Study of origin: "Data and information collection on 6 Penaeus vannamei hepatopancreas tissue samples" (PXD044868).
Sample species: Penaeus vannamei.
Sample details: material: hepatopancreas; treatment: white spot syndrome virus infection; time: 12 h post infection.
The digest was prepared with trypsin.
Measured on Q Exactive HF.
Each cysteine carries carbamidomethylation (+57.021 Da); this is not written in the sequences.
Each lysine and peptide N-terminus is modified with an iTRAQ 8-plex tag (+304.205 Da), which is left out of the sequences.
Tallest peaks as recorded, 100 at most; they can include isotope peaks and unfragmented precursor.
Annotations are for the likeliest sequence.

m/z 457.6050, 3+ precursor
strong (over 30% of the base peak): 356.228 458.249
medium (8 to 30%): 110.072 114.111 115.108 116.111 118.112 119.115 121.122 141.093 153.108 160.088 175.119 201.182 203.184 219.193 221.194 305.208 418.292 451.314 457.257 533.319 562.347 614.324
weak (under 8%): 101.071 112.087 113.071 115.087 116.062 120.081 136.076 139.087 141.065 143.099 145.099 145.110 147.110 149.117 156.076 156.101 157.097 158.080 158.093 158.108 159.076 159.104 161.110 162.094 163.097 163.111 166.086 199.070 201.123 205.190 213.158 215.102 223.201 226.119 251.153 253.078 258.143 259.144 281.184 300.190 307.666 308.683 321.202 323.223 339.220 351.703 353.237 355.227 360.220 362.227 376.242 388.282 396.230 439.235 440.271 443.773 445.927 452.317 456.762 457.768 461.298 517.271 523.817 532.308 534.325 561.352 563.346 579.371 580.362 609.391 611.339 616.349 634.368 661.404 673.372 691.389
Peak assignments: 451.314 is y1 +K | 579.371 is y2 +Q | 418.292 is b1 +L | 533.319 is b2 +D | 634.368 is b3 +T | 691.389 is b4 +G | 562.347 is y2-NH3 | 360.220 is y4-H2O++ | 616.349 is b3-H2O | 673.372 is b4-H2O | 101.071 is imm(Q) | 305.208 is cleaved tag | 114.111 is reporter ion | 115.108 is reporter ion | 116.111 is reporter ion | 118.112 is reporter ion | 119.115 is reporter ion | 121.122 is reporter ion | 452.317 is y1 13C | 534.325 is b2 13C | 563.346 is y2-NH3 13C
First choice: LDTGTQK
Probability: 99%
Modifications: only the fixed ones; Precursor error: -6.9 ppm; Share of listed intensity explained: 34%; Bonds covered: 6 of 6; Source protein: Uncharacterized protein (C7M84_000986, A0A423TV32); Protein positions: 117-123; Taxon: Penaeus vannamei